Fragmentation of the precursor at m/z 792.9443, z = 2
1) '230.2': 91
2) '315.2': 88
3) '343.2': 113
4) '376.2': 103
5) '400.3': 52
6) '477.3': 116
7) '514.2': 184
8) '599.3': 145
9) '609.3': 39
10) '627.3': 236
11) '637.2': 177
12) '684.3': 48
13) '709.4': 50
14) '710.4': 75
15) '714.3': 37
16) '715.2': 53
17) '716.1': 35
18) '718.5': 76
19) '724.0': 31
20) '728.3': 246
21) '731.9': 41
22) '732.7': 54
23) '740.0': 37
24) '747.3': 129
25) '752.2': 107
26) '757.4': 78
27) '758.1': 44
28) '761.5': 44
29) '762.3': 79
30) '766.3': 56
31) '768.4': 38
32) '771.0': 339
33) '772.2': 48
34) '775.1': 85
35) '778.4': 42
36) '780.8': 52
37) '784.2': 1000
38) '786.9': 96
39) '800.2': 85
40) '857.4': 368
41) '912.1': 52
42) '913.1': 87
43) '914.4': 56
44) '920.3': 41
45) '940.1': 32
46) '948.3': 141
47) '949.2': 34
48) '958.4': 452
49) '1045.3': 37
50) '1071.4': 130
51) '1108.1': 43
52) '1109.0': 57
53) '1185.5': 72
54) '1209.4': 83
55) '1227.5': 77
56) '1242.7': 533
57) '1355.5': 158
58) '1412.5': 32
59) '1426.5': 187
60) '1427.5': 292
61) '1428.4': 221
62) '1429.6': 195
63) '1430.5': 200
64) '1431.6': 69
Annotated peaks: 376.2 y1 +K[+229.1629]; 477.3 y2 +T; 637.2 y3 +C[+57.0215]; 800.2 y4 +Y; 857.4 y5 +G; 958.4 y6 +T; 1071.4 y7 +L; 1185.5 y8 +N; 1242.7 y9 +G; 343.2 b1 +[+229.1629]-I; 400.3 b2 +G; 514.2 b3 +N; 627.3 b4 +L; 728.3 b5 +T; 948.3 b7 +GY; 1209.4 b9 +C[+57.0215]T; 609.3 b4-H2O; 710.4 b5-H2O; 768.4 b6-NH3; 315.2 a1; 599.3 a4; 757.4 a6; 784.2 parent-H2O^2; 949.2 b7+i
Candidate: [+229.1629]-IGNLTGYC[+57.0215]TK[+229.1629]
ID confidence: confident
Formula: C64[13C]8H119N15[15N]2O20S | Monoisotopic mass: 1583.8747 Da | Precursor mass error: -0.4 ppm | Bonds covered: 9 of 9 | Protein match: Guanine nucleotide-binding protein-like 3-like protein (Gnl3l, Q6PGG6) | Residues: 477-486 | Taxon: Mus musculus | Precursor neutral mass: 1583.874 Da

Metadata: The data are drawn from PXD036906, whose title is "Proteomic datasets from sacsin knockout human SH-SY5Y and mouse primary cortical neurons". Sample origin: Mus musculus. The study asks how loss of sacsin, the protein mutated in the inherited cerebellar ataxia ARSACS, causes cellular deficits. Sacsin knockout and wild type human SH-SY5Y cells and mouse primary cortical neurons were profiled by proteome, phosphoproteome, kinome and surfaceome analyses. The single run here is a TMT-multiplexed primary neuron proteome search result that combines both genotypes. Protein cleavage by trypsin. Peptide fragmentation: CID. The fragment scans are low resolution (about ±0.5 m/z).